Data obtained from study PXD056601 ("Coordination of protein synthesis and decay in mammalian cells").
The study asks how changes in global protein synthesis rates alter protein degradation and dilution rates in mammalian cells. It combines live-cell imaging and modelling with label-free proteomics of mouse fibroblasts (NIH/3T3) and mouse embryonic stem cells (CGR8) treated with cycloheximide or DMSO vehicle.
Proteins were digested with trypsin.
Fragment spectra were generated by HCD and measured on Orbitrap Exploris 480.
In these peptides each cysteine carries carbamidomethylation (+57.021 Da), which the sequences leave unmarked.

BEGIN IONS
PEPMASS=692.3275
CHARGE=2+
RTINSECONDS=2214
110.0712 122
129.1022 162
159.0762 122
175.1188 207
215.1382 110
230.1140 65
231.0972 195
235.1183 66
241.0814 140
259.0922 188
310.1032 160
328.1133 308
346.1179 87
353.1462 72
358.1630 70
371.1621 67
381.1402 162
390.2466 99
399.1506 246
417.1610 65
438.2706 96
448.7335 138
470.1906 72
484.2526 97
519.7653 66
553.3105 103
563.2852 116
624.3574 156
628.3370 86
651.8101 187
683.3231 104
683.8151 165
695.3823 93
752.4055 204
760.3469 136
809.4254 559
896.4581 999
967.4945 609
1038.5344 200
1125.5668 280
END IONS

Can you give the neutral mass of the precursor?
Neutral mass = 2 × (m/z − 1.00728) = 1382.640 Da.

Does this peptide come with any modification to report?
The answer is no.

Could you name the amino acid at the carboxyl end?
R, that is, arginine.

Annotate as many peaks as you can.
y1 +R 175.1188
y3 +SK 390.2466
y4 +Y 553.3105
y6 +AA 695.3823
y7 +G 752.4055
y8 +G 809.4254
y9 +S 896.4581
y9²⁺ 448.7335
y10 +A 967.4945
y10²⁺ 484.2526
y11 +A 1038.5344
y11²⁺ 519.7653
y12 +S 1125.5668
y12²⁺ 563.2852
b2 +EE 259.0922
b4 +SA 417.1610
b2-H2O 241.0814
b3-H2O 328.1133
b4-H2O 399.1506
b5-H2O 470.1906
a2 231.0972
prec-H2O²⁺ 683.3231
prec-NH3²⁺ 683.8151
SA internal 159.0762
SAA internal 230.1140

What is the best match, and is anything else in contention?
EESAASGGAAYSKR
Conf.: 99%

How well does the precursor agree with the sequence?
The computed m/z is 692.3286; the error is therefore -1.6 ppm.

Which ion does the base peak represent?
The peak at m/z 896.4581 belongs to y9, i.e. the last 9 residues (SGGAAYSKR), charge 1+.

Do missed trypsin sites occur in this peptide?
Cleavage was missed after K13, for a total of 1.

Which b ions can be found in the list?
b2 and b4.